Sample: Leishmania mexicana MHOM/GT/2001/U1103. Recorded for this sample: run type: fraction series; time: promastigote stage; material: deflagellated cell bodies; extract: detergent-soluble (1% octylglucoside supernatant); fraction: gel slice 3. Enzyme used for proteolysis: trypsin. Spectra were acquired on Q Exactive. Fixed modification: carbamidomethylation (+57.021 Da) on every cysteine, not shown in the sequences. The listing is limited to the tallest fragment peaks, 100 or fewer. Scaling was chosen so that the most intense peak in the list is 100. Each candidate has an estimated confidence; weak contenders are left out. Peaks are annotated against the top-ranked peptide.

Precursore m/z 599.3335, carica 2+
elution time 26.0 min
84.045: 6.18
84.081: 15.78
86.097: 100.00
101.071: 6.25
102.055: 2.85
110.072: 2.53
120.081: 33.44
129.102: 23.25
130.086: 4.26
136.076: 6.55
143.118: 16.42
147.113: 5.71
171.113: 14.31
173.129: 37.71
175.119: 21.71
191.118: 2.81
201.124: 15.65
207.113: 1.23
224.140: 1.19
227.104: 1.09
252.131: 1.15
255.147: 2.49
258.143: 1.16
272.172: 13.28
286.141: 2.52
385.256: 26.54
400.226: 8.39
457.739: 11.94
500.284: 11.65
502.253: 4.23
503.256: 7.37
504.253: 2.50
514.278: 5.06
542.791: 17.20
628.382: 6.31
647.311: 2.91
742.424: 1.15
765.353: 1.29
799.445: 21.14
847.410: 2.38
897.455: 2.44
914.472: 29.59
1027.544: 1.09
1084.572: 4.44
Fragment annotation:
* 84.081 = Imm-K-NH3
* 86.097 = Imm-L/I
* 143.118 = a2
* 171.113 = b2
* 175.119 = y1
* 255.147 = y2-NH3
* 272.172 = y2
* 286.141 = GID internal
* 385.256 = y3
* 400.226 = y7^2
* 457.739 = y8^2
* 500.284 = y4
* 514.278 = y9^2
* 542.791 = y10^2
* 628.382 = y5
* 742.424 = y6
* 799.445 = y7
* 897.455 = y8-NH3
* 914.472 = y8
* 1027.544 = y9
* 1084.572 = y10
Assignment: LGIDGNKDLPR
Reliability: 99%
Alternative assignments: -
Mods: none
Molecular formula: C51H88N16O17
Theoretical neutral mass: 1196.6513 Da
Error: +0.9 ppm
Share of listed intensity explained: 66%
From protein: Malic enzyme (LMXM_24_0761, E9AWR7)
Location: 534-544
Observed mass: 1196.652 Da